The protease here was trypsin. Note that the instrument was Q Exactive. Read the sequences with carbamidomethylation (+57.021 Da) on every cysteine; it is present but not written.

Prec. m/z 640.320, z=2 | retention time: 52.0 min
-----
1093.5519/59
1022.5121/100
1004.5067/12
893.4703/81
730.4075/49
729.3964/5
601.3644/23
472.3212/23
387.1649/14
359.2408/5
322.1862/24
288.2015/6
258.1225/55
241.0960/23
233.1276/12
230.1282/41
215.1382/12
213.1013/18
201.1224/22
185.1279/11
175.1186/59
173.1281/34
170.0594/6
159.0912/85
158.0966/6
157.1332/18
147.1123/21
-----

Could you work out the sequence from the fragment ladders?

The precursor appears at m/z 640.320 with charge 2+; its neutral mass is 1278.625 Da.

From the C-terminus, the y series, with water plus one proton (19.018) as its origin:
y1 175.1186: +156.1008 = R
y2 288.2015: +113.0829 = L/I
y3 359.2408: +71.0393 = A
y4 472.3212: +113.0804 = L/I
y5 601.3644: +129.0432 = E
y6 730.4075: +129.0431 = E
y7 893.4703: +163.0628 = Y
y8 1022.5121: +129.0418 = E
y9 1093.5519: +71.0398 = A
Last y ion to whole peptide (MH+): 186.08 = W

b ladder (N-terminus first), start = proton (1.007):
b2 258.1225: +257.1152 = a gap consistent with A + W, or E + Q
b3 387.1649: +129.0424 = E

The assignment is WAEYEELALR, and calculation gives its mass as 1278.624 Da. The steps do not tell L from I, so the letters chosen there are not shown by the ladders.

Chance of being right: 0.99
Peak assignments:
ion	m/z
y1	175.1186
y2	288.2015
y3	359.2408
y4	472.3212
y5	601.3644
y6	730.4075
y7	893.4703
y8	1022.5121
y9	1093.5519
b2	258.1225
b3	387.1649
y8-H2O	1004.5067
a2	230.1282
int LA-CO	157.1332
int LA	185.1279
W immonium	159.0912